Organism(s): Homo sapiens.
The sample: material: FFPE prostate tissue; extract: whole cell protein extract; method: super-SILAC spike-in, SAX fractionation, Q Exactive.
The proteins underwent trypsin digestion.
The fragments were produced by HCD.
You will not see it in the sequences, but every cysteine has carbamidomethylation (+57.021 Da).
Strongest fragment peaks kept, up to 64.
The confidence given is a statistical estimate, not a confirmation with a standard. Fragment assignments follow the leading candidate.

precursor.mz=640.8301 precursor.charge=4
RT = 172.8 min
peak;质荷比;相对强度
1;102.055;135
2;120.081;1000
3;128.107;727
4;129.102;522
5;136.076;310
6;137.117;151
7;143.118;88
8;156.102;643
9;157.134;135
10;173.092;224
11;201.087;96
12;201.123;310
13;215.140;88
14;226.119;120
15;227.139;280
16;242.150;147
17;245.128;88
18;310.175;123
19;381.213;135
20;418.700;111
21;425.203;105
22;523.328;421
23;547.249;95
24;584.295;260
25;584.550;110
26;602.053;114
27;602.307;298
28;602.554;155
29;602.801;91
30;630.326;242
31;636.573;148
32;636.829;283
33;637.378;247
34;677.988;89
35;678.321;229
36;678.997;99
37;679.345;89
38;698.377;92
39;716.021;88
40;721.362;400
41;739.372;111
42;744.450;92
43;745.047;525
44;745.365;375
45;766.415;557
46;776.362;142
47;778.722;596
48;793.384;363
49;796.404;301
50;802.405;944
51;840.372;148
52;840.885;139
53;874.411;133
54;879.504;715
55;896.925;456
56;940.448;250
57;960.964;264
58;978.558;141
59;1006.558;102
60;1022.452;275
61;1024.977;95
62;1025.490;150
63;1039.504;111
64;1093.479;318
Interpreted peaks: y7^2+ 418.700 | y9 1022.452 | y10 1093.479 | y10^2+ 547.249 | y15^2+ 840.372 | y16^2+ 896.925 | y17^2+ 960.964 | y19^3+ 721.362 | y20^3+ 745.047 | y21^3+ 778.722 | y21^4+ 584.295 | y22^3+ 802.405 | y22^4+ 602.053 | b1 156.102 | b2 227.139 | y1-H2O 129.102 | y5-H2O 602.307 | b3-H2O 310.175 | b4-H2O 381.213 | a1 128.107 | p-NH3^4+ 636.573 | immonium E 102.055 | y21^4+ isotope 584.550 | p-NH3^4+ isotope 636.829
Best match: (ac)-LATALQKLEEAEKAADESERGMK (fairly confident)
Theoretical neutral mass: 2559.2850 Da; Precursor error: +2.4 ppm; Explained intensity: 48%; Backbone bonds with an ion: 10 of 22; Measured neutral mass: 2559.291 Da; Order taken from the database: L5-Q6, E9-K13, A15-D16, E17-K23